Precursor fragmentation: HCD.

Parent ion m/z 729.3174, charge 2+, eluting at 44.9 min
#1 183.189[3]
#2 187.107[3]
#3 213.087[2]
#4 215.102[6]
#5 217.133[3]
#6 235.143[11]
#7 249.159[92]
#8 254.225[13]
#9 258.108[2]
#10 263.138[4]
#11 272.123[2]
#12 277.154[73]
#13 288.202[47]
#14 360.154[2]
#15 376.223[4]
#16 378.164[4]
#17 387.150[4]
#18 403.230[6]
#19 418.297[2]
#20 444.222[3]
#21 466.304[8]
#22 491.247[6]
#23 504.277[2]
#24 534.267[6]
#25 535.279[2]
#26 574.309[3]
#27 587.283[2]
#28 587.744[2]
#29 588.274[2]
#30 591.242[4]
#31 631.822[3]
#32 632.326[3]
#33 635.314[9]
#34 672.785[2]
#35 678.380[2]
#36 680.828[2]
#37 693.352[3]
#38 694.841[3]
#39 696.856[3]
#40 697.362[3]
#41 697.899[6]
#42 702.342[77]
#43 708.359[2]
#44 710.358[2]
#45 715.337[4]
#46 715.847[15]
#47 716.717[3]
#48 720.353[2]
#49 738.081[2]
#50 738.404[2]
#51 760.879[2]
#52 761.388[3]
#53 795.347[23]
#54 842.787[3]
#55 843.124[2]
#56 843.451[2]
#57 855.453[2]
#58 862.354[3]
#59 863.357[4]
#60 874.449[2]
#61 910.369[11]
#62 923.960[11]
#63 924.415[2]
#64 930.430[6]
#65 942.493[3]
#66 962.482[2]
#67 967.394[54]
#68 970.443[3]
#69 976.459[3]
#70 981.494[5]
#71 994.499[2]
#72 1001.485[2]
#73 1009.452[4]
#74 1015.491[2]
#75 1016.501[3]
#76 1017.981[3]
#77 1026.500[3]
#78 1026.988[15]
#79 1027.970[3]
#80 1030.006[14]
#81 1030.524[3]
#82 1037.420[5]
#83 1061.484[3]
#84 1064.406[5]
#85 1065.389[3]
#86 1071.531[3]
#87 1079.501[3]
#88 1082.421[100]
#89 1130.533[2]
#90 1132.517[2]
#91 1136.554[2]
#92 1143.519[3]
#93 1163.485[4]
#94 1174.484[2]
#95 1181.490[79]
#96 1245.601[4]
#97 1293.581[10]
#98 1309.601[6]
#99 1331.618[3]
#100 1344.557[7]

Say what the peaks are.
| m/z | ion |
|---|---|
| 288.202 | y2 |
| 403.230 | y3 |
| 534.267 | y4 |
| 635.314 | y5 |
| 795.347 | y6 |
| 910.369 | y7 |
| 967.394 | y8 |
| 1082.421 | y9 |
| 1181.490 | y10 |
| 591.242 | y10++ |
| 1344.557 | y11 |
| 672.785 | y11++ |
| 277.154 | b2 |
| 376.223 | b3 |
| 491.247 | b4 |
| 1064.406 | y9-H2O |
| 1065.389 | y9-NH3 |
| 1163.485 | y10-H2O |
| 249.159 | a2 |
| 187.107 | internal-VD-CO |
| 215.102 | internal-VD |
| 235.143 | internal-YV-CO |
| 263.138 | internal-YV |
| 272.123 | internal-VDG |
| 378.164 | internal-YVD |
| 387.150 | internal-VDGD |

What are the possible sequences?
LYVDGDC[Carbamidomethyl]TMDIR
Confidence in the match: 99%
Alternatives: none

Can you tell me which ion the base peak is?
For m/z 1082.421, the assignment is y9: the last 9 residues (DGDCTMDIR), charge 1+.

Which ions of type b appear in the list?
b2, b3 and b4.